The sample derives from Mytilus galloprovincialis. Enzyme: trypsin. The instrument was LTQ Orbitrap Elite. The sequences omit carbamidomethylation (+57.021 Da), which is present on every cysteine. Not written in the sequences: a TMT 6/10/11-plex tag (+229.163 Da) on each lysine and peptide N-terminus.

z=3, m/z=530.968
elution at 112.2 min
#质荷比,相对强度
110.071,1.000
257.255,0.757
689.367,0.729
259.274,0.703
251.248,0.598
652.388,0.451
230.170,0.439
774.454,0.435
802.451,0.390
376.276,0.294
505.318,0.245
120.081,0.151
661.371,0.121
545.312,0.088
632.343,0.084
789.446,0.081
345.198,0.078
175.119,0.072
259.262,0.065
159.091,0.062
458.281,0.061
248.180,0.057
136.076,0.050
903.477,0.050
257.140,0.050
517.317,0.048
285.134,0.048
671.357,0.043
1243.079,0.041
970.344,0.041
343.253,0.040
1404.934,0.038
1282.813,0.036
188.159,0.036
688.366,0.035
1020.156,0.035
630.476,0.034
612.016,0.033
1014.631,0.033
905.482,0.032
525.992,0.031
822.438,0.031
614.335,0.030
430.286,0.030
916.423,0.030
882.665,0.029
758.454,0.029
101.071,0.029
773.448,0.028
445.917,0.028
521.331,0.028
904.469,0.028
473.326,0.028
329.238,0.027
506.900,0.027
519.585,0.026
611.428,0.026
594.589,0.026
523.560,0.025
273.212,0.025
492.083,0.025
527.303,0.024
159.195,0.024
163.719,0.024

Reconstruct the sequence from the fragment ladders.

A neutral mass of 1589.882 Da follows from the precursor at m/z 530.968 with charge 3+.

From a start of water plus a proton (19.018), the y ions read from the C-terminal end:
y1 376.276: +357.258 = K(+229.16)
y2 505.318: +129.042 = E
y3 652.388: +147.070 = F
y4 789.446: +137.058 = H
Taking the last y ion from MH+ leaves 801.44 = a gap that this step does not resolve

b ladder as read from the N-terminus, with a proton (1.007) as the base:
b1 345.198: +344.191 = D with the terminal +229.16
b2 458.281: +113.083 = L/I
b3 545.312: +87.031 = S
b4 632.343: +87.031 = S
b5 689.367: +57.024 = G
b6 802.451: +113.084 = L/I

The spectrum is assigned to DLSSGLHFEK, calculated mass 1589.882 Da. Telling L from I takes more than these masses.

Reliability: confident
Matched peaks: 110.071 (Imm-H) | 120.081 (Imm-F) | 230.170 (whole tag) | 257.140 (int HF-28) | 285.134 (int HF) | 345.198 (b1) | 376.276 (y1) | 430.286 (a2) | 458.281 (b2) | 505.318 (y2) | 517.317 (a3) | 527.303 (b3-18) | 545.312 (b3) | 614.335 (b4-18) | 632.343 (b4) | 652.388 (y3) | 661.371 (a5) | 671.357 (b5-18) | 689.367 (b5) | 774.454 (a6) | 789.446 (y4) | 802.451 (b6)